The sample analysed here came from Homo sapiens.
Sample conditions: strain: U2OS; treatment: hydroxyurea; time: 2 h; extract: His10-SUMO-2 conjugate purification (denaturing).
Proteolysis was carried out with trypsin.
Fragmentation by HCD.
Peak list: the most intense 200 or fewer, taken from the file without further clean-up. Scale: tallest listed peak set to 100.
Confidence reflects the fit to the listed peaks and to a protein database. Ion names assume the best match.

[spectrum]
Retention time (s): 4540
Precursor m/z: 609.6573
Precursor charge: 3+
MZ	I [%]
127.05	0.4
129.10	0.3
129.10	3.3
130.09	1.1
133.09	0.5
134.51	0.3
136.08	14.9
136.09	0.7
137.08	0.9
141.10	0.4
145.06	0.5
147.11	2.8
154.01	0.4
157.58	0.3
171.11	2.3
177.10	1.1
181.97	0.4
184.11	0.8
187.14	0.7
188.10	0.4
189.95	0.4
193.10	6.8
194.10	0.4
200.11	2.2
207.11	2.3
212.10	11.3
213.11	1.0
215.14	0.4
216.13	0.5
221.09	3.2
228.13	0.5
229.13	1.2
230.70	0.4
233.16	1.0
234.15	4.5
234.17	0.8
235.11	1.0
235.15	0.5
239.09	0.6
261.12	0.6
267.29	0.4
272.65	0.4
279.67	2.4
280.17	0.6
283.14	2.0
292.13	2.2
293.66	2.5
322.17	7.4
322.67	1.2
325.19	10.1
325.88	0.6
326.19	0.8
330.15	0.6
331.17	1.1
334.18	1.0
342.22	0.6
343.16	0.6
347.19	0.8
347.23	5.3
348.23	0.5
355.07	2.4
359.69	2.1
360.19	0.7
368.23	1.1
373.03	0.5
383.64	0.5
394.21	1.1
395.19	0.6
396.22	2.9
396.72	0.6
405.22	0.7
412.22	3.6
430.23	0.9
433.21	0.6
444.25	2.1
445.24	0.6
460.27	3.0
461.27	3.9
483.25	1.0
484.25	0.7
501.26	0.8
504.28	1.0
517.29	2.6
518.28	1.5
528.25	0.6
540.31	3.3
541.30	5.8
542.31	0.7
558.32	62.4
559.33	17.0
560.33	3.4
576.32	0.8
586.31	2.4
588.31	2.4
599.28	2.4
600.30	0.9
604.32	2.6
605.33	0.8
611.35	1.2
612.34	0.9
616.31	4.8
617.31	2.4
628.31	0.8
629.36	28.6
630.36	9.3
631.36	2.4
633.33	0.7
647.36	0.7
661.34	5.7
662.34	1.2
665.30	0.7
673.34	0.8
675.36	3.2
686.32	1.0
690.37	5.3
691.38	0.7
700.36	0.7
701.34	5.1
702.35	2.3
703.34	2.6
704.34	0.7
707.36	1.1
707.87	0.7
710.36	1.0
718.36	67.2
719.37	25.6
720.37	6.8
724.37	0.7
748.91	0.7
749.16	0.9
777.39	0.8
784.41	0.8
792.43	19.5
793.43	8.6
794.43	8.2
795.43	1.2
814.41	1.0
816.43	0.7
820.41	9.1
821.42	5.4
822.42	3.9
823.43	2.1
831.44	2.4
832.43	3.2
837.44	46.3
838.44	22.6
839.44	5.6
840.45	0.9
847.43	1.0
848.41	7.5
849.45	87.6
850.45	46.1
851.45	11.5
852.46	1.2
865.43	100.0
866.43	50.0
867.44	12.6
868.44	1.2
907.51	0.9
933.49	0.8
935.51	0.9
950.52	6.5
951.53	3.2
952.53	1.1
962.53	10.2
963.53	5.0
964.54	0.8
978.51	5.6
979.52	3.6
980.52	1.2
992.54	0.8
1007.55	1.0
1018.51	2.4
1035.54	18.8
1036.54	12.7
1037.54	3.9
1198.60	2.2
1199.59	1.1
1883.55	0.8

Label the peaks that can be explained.
147.11 y1
234.15 y2
347.23 y3
461.27 y4
558.32 y5
279.67 y5 2+
629.36 y6
792.43 y7
396.72 y7 2+
849.45 y8
962.53 y9
200.11 b1
347.19 b2
460.27 b3
517.29 b4
604.32 b5
661.34 b6
331.17 b6 2+
718.36 b7
359.69 b7 2+
865.43 b8
978.51 b9
1035.54 b10
1198.60 b11
129.10 y1-H2O
130.09 y1-NH3
216.13 y2-H2O
444.25 y4-NH3
540.31 y5-H2O
541.30 y5-NH3
611.35 y6-H2O
612.34 y6-NH3
831.44 y8-H2O
586.31 b5-H2O
293.66 b5-H2O 2+
322.17 b6-H2O 2+
700.36 b7-H2O
701.34 b7-NH3
847.43 b8-H2O
848.41 b8-NH3
1018.51 b10-NH3
690.37 a7
837.44 a8
950.52 a9
1007.55 a10
127.05 internal GS-H2O
145.06 internal GS
171.11 internal LG
184.11 internal PN-CO
193.10 internal GY-CO
207.11 internal YA-CO
212.10 internal PN
221.09 internal GY
228.13 internal NL
235.11 internal YA
283.14 internal APN
292.13 internal GYA
325.19 internal PNL
334.18 internal IGY
396.22 internal APNL
405.22 internal FLGS
412.22 internal PNLS
136.08 imm(Y)
137.08 imm(Y) iso1
194.10 internal GY-CO iso1
213.11 internal PN iso1
235.15 y2 iso1
280.17 y5 2+ iso1
322.67 b6-H2O 2+ iso1
326.19 internal PNL iso1
348.23 y3 iso1
360.19 b7 2+ iso1
559.33 y5 iso1
560.33 y5 iso2
605.33 b5 iso1
630.36 y6 iso1
631.36 y6 iso2
662.34 b6 iso1
691.38 a7 iso1
702.35 b7-NH3 iso1
719.37 b7 iso1
720.37 b7 iso2
793.43 y7 iso1
794.43 y7 iso2
795.43 y7 iso3
838.44 a8 iso1
839.44 a8 iso2
840.45 a8 iso3
850.45 y8 iso1
851.45 y8 iso2
852.46 y8 iso3
866.43 b8 iso1
867.44 b8 iso2
868.44 b8 iso3
951.53 a9 iso1
952.53 a9 iso2
963.53 y9 iso1
964.54 y9 iso2
979.52 b9 iso1
980.52 b9 iso2
1036.54 b10 iso1
1037.54 b10 iso2

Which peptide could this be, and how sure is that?
[Carbamyl]-RFLGSGGFIGYAPNLSK
Assignment confidence: 0.99

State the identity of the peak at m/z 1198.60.
The peak at m/z 1198.60 is the ion b11, which here means the first 11 residues (RFLGSGGFIGY), charge 1+.